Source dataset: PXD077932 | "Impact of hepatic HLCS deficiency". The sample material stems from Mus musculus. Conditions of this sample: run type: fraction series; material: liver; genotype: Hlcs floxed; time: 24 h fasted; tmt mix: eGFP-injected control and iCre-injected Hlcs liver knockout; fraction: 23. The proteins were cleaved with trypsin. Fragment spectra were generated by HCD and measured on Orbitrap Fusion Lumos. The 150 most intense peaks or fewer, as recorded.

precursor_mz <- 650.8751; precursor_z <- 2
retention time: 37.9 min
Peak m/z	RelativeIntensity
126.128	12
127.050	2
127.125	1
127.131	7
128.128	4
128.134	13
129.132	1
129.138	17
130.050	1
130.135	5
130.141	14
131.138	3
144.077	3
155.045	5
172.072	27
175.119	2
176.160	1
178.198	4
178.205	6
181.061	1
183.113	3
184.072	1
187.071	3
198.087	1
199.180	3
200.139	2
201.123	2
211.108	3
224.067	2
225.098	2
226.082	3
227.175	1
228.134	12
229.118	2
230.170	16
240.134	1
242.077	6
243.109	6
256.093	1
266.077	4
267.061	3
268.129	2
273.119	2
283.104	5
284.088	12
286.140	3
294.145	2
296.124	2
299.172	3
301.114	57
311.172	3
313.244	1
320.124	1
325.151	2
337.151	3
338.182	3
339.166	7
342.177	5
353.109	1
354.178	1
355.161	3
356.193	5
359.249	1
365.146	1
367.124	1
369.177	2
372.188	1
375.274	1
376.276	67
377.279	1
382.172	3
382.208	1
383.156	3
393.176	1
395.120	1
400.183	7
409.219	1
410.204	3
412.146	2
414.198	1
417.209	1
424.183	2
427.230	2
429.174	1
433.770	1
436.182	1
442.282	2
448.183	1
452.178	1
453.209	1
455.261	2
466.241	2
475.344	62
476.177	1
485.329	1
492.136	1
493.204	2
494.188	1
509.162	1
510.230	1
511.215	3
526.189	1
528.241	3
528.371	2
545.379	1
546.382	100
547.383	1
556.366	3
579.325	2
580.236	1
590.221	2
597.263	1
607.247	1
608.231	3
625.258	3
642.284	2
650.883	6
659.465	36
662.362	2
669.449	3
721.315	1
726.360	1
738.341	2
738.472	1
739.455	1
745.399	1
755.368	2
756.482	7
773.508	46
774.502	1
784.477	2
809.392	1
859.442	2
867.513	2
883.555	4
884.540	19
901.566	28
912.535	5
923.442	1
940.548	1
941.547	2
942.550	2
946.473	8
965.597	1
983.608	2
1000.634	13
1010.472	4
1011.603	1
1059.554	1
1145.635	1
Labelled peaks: 126.128 is reporter | 127.125 is reporter | 127.131 is reporter | 128.128 is reporter | 128.134 is reporter | 129.132 is reporter | 129.138 is reporter | 130.135 is reporter | 130.141 is reporter | 131.138 is reporter | 144.077 is a2 | 155.045 is b2-NH3 | 172.072 is b2 | 187.071 is int. GE | 200.139 is int. VQ-CO | 201.123 is int. EV-CO | 211.108 is int. EV-H2O | 228.134 is int. VQ | 229.118 is int. EV | 230.170 is cleaved tag | 243.109 is int. QN | 268.129 is int. GEV-H2O | 273.119 is a3 | 283.104 is b3-H2O | 284.088 is b3-NH3 | 286.140 is int. GEV | 299.172 is int. NLA | 301.114 is b3 | 342.177 is int. VQN | 356.193 is int. QNL | 359.249 is y1-NH3 | 372.188 is a4 | 376.276 is y1 | 377.279 is y1 isotope | 382.172 is b4-H2O | 383.156 is b4-NH3 | 400.183 is b4 | 414.198 is int. GEVQ | 427.230 is int. QNLA | 455.261 is int. VQNL | 475.344 is y2 | 510.230 is b5-H2O | 511.215 is b5-NH3 | 528.241 is b5 | 528.371 is y3-H2O | 546.382 is y3 | 547.383 is y3 isotope | 625.258 is b6-NH3 | 642.284 is b6 | 659.465 is y4 | 738.341 is b7-NH3 | 755.368 is b7 | 756.482 is y5-NH3 | 773.508 is y5 | 884.540 is y6-NH3 | 901.566 is y6 | 983.608 is y7-NH3 | 1000.634 is y7
Plausible peptides:
#1 NGEVQNLAVK[TMT6plex] [0.99]
Modified residues: a TMT 6/10/11-plex tag on K10
Molecular formula: C53[13C]4H98N15[15N]O18
Precursor error: +0.5 ppm
Share of listed intensity explained: 78%
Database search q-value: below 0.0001
Taxon: Mus musculus
Order not fixed by the main ion series: N1-G2